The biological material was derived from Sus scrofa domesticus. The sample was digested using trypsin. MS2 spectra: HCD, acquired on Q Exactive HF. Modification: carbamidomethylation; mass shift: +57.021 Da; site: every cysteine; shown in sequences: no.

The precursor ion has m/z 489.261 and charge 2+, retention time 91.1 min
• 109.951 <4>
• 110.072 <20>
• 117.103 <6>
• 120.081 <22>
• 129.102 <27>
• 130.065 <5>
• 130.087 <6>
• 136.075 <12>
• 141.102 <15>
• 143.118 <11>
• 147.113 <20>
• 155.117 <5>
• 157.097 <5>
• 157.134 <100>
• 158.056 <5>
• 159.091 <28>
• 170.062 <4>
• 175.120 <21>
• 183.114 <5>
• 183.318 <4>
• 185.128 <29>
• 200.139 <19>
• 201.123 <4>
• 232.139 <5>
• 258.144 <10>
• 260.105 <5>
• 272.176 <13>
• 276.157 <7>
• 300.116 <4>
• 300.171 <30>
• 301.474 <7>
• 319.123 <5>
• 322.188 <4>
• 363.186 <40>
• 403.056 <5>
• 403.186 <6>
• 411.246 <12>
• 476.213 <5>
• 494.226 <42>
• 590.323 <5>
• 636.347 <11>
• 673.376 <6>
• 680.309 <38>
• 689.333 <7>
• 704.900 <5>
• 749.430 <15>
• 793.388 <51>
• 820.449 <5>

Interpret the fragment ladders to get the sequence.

The precursor at m/z 489.261, charge 2+, has a neutral mass of 976.507 Da.

y ladder from the C-terminus, baseline water + proton = 19.018:
y1 147.113: +128.095 = K
y2 276.157: +129.044 = E
y3 363.186: +87.029 = S
y4 494.226: +131.040 = M
y5 680.309: +186.083 = W
y6 793.388: +113.079 = L/I
Taking the last y ion from MH+ leaves 184.13 = possibly A + L/I

From these steps alone: (184.13 Da)LWMSEK. L stands for leucine or isoleucine, which have the same mass.

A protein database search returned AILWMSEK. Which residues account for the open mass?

AI accounts for the 184.13 gap (calc. 184.121).
Whole peptide: calculated 976.505 Da, measured 976.507.

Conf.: secure
Fragment assignments: y(1)-H2O+ at 129.102, y(1)-NH3+ at 130.087, y(1)+ at 147.113, a(2)+ at 157.134, imm W at 159.091, b(2)+ at 185.128, y(2)-H2O+ at 258.144, int LW-CO at 272.176, y(2)+ at 276.157, int LW at 300.171, y(3)+ at 363.186, y(4)-H2O+ at 476.213, y(4)+ at 494.226, y(5)+ at 680.309, y(6)+ at 793.388